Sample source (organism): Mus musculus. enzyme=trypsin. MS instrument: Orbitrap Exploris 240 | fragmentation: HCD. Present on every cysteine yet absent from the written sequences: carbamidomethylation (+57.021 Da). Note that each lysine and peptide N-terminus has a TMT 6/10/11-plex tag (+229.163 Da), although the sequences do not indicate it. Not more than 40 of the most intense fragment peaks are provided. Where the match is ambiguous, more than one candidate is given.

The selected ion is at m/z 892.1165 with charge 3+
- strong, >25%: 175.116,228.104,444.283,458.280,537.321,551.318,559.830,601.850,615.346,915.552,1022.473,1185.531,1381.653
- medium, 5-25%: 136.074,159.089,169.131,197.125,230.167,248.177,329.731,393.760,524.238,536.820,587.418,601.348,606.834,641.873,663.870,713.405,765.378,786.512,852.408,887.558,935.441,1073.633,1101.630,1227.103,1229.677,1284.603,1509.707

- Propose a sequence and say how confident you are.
  KAQEWQPVYSM[Oxidation]SQLSFDR
Probability correct: 99%

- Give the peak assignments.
  y1 +R (175.116), y4 +SFD (524.238), y6 +QL (765.378), y7 +S (852.408), b1 +K (587.418), b2 2+ +A (329.731), b3 +Q (786.512), b3 2+ (393.760), b4 +E (915.552), b4 2+ (458.280), b5 +W (1101.630), b5 2+ (551.318), b6 +Q (1229.677), b6 2+ (615.346), b7 2+ +P (663.870), b8 2+ +V (713.405), y8-CH4SO (935.441), y9-CH4SO (1022.473), y10-CH4SO (1185.531), y11-CH4SO (1284.603), y12-CH4SO (1381.653), y13-CH4SO (1509.707), b6-NH3 2+ (606.834), a4 (887.558), a5 (1073.633), internal PV-CO (169.131), internal PV (197.125), immonium Y (136.074), immonium W (159.089), cleaved tag (230.167)